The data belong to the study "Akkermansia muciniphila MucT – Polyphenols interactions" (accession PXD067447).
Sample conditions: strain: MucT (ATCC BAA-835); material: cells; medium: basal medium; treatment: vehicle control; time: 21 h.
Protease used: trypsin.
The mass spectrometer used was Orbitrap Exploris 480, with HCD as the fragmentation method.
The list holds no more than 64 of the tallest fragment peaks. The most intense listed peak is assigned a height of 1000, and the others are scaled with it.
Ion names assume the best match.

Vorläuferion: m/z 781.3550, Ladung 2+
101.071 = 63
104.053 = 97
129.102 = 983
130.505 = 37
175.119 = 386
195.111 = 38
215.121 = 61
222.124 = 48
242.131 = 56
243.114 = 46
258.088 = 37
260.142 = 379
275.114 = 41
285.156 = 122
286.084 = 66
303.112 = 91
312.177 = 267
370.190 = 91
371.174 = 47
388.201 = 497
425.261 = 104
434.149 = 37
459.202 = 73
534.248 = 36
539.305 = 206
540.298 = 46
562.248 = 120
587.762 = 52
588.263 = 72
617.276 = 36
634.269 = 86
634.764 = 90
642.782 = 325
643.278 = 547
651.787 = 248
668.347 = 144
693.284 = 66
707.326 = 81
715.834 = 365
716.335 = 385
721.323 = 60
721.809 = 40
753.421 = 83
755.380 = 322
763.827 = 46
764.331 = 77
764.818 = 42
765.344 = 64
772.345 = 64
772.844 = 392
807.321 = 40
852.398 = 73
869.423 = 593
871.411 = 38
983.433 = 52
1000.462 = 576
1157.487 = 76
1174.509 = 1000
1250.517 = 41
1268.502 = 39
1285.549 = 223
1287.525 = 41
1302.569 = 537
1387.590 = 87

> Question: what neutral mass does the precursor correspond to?
Take the m/z, subtract 1.00728, multiply what remains by 2, and you get 1560.695 Da.

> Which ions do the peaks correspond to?
* 1174.509 = y9
* 869.423 = y7
* 1000.462 = y8
* 643.278 = y10-NH3++
* 1302.569 = y10
* 388.201 = b3
* 772.844 = parent-NH3++
* 175.119 = y1
* 716.335 = y11++ isotope
* 260.142 = b2
* 715.834 = y11++
* 642.782 = y10-H2O++
* 755.380 = y6
* 312.177 = y2
* 651.787 = y10++
* 1285.549 = y10-NH3
* 539.305 = y4
* 668.347 = y5
* 562.248 = b4
* 425.261 = y3
* 104.053 = imm. M
* 370.190 = b3-H2O
* 303.112 = internal QC(pam)
* 1387.590 = b11
* 707.326 = y11-NH3++
* 1157.487 = y9-NH3
* 852.398 = y7-NH3
* 588.263 = y9++ isotope
* 693.284 = b5
* 772.345 = parent-H2O++
* 101.071 = imm. Q
* 242.131 = b2-H2O
* 983.433 = y8-NH3
* 587.762 = y9++
* 371.174 = b3-NH3
* 243.114 = b2-NH3

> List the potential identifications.
MKQC(pam)MNSENLHR
Conf.: 0.90

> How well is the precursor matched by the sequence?
m/z calculated: 781.3552. Resulting error: -0.3 ppm.

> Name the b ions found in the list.
b2, b3, b4, b5 and b11.